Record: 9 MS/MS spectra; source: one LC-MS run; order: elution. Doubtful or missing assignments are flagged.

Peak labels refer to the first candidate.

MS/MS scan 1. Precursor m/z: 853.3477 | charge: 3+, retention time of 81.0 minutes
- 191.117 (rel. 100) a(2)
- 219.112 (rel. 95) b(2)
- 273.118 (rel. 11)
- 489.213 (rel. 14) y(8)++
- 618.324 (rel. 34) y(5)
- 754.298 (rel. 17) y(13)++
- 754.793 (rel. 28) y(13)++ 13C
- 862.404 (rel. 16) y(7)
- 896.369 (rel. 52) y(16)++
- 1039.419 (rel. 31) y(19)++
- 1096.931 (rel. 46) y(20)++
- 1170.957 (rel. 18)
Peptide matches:
1. FAFN[+0.9840]GNDGNINGDEDDEDASERR | 0.90
Elemental formula: C102H148N32O46
Protein's organism: Saccharomyces cerevisiae
Order not shown by the fragments: F1-A2, G5-D7, G8-I10, N11-D15, E17-D18, A19-R23

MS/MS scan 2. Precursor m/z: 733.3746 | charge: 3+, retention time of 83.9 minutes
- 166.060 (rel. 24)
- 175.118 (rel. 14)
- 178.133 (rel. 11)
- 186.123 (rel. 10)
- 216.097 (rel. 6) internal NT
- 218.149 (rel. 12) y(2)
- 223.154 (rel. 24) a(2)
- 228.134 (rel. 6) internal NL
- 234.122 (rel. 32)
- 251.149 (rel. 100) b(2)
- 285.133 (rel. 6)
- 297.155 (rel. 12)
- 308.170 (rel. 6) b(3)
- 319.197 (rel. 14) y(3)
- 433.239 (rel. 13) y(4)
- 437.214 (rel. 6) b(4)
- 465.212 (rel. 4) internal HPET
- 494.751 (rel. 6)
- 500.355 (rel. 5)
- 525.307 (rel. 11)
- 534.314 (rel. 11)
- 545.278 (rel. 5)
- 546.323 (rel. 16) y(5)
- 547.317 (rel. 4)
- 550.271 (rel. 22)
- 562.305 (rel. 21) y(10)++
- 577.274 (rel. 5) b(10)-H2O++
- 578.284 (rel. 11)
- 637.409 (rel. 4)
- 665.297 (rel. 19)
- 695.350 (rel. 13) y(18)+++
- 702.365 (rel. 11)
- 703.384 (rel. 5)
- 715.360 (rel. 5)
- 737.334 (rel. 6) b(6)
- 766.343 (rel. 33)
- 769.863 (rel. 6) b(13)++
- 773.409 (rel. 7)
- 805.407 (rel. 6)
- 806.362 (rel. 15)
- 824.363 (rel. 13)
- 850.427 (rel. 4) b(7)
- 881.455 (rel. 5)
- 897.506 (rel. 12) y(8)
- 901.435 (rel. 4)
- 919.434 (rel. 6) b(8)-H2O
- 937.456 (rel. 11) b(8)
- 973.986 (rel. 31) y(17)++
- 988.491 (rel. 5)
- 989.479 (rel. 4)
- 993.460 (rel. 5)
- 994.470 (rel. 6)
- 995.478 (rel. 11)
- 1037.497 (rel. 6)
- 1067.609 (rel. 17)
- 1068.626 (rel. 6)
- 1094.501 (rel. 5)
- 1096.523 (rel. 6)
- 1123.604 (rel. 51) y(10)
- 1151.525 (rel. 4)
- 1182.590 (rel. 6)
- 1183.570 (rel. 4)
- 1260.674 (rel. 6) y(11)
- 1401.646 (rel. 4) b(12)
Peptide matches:
1. LHGEWNLSHPETHIINTAK isolated at M+1 | 0.99
Elemental formula: C98H149N29O29
Protein's organism: Saccharomyces cerevisiae
Order not shown by the fragments: W5-N6, P10-E11, A18-K19

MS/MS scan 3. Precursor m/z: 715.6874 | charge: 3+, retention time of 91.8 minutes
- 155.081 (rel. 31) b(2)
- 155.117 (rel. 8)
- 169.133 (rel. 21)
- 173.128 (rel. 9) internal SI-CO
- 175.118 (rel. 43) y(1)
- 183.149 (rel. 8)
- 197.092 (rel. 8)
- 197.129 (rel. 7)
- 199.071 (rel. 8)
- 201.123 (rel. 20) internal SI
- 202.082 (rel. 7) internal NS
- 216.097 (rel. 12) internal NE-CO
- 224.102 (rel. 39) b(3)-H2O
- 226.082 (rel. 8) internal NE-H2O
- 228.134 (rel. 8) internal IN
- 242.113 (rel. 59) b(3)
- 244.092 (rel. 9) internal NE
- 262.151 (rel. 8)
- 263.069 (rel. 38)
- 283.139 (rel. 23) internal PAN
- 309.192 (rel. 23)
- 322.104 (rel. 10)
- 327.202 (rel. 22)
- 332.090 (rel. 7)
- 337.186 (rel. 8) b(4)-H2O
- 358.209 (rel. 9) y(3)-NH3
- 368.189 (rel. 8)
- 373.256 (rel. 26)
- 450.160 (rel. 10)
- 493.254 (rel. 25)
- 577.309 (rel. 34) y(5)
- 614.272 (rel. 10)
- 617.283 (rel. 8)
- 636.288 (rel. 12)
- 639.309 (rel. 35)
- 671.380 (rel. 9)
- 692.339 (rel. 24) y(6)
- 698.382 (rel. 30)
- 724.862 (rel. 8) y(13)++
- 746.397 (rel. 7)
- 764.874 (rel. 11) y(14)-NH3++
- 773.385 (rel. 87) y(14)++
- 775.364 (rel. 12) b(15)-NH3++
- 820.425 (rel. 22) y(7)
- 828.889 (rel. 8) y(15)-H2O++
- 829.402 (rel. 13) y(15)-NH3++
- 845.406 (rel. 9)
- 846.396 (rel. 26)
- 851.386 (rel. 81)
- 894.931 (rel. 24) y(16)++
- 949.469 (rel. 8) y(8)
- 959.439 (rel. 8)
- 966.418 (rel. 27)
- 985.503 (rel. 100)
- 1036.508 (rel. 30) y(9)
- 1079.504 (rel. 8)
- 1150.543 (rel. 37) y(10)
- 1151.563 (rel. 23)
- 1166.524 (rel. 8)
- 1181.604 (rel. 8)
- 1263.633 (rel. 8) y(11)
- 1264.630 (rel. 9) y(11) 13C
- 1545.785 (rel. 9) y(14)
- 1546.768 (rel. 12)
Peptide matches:
1. GPSINEPANLNSEKDMASLR isolated at M+2 | 0.99
Elemental formula: C88H147N27O33S
Protein's organism: Saccharomyces cerevisiae
Order not shown by the fragments: G1-P2, N5-E6, A8-N9, M16-L19

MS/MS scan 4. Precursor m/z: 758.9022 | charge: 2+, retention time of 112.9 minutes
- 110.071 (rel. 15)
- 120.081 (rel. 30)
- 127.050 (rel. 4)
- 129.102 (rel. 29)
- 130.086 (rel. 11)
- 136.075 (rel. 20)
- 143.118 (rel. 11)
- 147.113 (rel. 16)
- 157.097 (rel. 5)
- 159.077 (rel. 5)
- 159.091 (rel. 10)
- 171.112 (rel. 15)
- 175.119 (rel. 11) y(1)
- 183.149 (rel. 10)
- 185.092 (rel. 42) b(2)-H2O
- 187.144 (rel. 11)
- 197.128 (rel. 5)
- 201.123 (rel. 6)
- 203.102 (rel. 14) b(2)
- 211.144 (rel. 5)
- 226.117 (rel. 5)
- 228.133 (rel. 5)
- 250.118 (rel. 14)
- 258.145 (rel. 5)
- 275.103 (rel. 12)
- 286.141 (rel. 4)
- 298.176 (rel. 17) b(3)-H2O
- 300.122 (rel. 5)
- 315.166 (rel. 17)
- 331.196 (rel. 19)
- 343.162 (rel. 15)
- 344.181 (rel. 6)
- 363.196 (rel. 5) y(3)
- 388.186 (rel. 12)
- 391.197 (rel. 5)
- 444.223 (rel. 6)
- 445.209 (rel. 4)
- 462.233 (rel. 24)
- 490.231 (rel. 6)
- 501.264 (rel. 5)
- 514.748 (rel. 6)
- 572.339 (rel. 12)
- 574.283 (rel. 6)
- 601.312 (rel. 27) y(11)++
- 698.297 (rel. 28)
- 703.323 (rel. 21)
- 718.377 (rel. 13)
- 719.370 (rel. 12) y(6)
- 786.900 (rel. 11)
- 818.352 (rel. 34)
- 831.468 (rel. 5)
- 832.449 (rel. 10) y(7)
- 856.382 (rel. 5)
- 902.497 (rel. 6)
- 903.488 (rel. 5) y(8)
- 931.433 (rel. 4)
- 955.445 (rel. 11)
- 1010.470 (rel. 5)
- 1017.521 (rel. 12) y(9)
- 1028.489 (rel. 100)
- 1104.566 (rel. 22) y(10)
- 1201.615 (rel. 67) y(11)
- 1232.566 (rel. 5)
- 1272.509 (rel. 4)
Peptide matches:
1. TTLPSNALN[+0.9840]QLTSR | 0.55
2. TTLPSN[+0.9840]ALNQLTSR | 0.25
3. TTLPSNALNQ[+0.9840]LTSR | 0.10
The doubt is over which residue is modified.
Protein's organism: Saccharomyces cerevisiae

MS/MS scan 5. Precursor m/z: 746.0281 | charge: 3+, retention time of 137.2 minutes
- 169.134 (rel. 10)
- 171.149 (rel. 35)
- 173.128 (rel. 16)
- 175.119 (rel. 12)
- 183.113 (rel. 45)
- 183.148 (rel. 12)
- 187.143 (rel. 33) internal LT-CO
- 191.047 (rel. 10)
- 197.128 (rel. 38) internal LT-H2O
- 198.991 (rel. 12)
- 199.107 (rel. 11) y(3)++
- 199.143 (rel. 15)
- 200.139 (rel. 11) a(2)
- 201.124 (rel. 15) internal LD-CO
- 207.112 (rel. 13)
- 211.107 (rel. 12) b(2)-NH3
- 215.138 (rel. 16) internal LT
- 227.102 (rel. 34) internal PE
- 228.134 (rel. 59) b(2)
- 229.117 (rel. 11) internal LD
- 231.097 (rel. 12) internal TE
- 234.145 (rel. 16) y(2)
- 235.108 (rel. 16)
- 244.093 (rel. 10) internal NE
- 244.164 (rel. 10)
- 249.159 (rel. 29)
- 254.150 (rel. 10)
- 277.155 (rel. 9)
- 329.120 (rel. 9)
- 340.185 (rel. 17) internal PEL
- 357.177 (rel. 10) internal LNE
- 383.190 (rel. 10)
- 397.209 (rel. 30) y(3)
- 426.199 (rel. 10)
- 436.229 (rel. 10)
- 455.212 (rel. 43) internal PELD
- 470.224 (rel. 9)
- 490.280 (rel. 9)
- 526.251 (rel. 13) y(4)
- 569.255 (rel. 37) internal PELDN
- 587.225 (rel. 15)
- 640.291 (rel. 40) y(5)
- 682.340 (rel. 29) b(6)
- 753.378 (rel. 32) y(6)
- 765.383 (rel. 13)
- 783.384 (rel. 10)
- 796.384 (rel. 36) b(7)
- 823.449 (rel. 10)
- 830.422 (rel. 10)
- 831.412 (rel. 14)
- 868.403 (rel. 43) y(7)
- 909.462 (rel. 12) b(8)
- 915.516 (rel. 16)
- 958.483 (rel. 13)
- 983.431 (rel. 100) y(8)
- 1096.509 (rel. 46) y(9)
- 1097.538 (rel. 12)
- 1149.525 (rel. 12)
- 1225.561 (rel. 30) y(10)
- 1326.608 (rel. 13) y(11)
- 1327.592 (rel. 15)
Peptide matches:
1. INPELDNLTEIDDLNEYSK isolated at M+1 | 0.98
Elemental formula: C96H151N23O38
Protein's organism: Saccharomyces cerevisiae
Order not shown by the fragments: I1-N2, P3-D6, S18-K19

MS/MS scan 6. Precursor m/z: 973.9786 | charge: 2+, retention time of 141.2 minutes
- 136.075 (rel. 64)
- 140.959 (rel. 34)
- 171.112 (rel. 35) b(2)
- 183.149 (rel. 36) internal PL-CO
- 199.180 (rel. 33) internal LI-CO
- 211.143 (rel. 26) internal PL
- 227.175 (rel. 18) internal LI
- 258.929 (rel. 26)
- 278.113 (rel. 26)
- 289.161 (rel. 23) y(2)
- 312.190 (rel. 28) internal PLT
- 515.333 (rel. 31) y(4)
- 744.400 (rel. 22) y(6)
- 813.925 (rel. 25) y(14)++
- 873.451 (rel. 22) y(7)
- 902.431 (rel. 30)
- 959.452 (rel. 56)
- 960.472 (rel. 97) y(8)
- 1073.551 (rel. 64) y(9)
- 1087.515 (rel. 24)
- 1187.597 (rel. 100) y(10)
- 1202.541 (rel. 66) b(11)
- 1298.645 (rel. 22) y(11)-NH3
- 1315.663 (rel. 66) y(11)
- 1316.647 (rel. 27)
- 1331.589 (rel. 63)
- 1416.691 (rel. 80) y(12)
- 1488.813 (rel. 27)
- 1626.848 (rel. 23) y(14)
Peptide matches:
1. VAC[+45.9877]PLTQNLSENDLINR isolated at M+1 | 0.99
Elemental formula: C80H136N24O28S2
Protein's organism: Saccharomyces cerevisiae
Order not shown by the fragments: V1-A2, P4-L5, N12-D13, N16-R17

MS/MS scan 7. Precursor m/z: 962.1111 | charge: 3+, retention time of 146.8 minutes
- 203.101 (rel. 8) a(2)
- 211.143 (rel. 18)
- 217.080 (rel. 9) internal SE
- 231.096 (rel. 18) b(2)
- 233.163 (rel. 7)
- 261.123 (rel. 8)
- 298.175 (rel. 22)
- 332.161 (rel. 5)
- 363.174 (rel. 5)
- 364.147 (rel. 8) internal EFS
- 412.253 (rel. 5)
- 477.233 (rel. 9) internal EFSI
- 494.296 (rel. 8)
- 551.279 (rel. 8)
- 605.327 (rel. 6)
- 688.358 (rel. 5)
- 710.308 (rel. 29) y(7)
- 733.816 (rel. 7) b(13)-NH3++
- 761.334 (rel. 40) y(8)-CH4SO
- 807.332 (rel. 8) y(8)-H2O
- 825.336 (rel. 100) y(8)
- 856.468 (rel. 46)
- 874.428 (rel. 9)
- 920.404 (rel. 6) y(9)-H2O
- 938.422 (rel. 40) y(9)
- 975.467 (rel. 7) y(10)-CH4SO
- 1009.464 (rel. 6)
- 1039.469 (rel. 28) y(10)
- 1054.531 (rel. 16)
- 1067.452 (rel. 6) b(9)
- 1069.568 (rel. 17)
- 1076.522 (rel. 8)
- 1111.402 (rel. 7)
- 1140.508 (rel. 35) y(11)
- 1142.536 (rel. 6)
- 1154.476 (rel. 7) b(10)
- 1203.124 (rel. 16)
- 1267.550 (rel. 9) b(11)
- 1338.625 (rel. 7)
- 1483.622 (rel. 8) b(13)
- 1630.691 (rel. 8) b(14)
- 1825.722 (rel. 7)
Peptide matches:
1. TETSDEKEFSISEFITTIN[+0.9840]GSSNM[+15.9949]AK isolated at M+1 | 0.90
Elemental formula: C121H191N29O50S
Protein's organism: Saccharomyces cerevisiae
Order not shown by the fragments: T1-E2, T3-F9, S12-E13, G20-K26

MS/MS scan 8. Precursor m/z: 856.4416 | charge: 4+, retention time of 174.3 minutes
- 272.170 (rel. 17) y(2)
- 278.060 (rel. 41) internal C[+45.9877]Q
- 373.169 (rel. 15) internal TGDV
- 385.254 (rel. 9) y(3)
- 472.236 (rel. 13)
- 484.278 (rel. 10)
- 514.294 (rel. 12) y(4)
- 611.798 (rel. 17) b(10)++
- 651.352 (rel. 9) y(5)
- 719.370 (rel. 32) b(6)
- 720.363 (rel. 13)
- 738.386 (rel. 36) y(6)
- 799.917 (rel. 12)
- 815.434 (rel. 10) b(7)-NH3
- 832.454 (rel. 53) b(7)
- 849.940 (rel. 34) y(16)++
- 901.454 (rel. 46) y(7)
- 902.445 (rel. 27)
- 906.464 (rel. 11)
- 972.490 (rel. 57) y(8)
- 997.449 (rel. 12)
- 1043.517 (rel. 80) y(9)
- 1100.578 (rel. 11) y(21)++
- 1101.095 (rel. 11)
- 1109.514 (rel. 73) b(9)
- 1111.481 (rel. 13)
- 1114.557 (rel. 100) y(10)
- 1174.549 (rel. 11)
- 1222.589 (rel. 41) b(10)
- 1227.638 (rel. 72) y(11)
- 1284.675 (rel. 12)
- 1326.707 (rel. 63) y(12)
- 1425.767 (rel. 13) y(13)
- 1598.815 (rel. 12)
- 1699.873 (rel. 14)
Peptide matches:
1. FTNKDIIC[+45.9877]QIISSTITGDVVLAAAYSHELPR isolated at M+1 | 0.99
Elemental formula: C151H245N39O47S2
Protein's organism: Saccharomyces cerevisiae
Order not shown by the fragments: F1-I6, C8-Q9, I11-I15, T16-D18, P30-R31

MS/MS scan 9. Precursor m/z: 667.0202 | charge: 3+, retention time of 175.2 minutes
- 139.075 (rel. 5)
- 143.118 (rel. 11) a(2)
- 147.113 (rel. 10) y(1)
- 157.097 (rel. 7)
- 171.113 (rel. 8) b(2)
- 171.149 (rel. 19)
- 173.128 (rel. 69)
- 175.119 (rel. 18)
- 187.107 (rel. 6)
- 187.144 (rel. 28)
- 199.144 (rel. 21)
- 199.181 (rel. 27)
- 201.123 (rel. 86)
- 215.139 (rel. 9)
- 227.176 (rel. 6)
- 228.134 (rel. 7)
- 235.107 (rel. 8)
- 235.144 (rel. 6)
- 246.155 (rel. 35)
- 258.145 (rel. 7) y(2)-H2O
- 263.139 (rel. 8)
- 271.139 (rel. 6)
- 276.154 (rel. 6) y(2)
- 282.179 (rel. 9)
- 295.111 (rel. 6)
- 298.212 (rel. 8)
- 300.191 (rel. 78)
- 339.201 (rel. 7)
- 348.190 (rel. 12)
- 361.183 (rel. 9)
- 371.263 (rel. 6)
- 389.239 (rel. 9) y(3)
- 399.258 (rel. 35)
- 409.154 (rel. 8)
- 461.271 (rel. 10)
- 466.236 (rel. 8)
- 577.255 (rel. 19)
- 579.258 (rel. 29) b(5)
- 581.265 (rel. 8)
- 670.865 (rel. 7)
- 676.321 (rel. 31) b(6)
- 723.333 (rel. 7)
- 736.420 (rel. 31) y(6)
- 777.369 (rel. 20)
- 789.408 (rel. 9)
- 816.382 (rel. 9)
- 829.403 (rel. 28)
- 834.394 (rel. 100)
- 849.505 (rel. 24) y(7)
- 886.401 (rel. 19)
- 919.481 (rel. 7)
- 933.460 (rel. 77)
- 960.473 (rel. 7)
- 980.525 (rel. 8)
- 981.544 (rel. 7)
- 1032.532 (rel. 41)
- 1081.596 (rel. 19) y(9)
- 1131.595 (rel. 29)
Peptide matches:
1. VAFM[+15.9949]NPLQTMLSFLIEK isolated at M+1 | 0.99
Elemental formula: C92H148N20O25S2
Protein's organism: Saccharomyces cerevisiae
Order not shown by the fragments: V1-A2, F3-N5, L7-Q8, T9-M10, S12-L14

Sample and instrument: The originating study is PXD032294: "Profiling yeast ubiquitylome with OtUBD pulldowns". Sample from Saccharomyces cerevisiae. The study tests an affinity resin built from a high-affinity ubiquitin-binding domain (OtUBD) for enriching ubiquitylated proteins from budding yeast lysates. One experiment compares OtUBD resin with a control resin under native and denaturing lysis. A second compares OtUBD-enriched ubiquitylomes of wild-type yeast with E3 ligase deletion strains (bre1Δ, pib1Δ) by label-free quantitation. Sample details: material: whole cell lysate, affinity pulldown eluate; medium: YPD; time: mid-exponential phase. The sample was digested using trypsin. What were the spectra measured on? Q Exactive.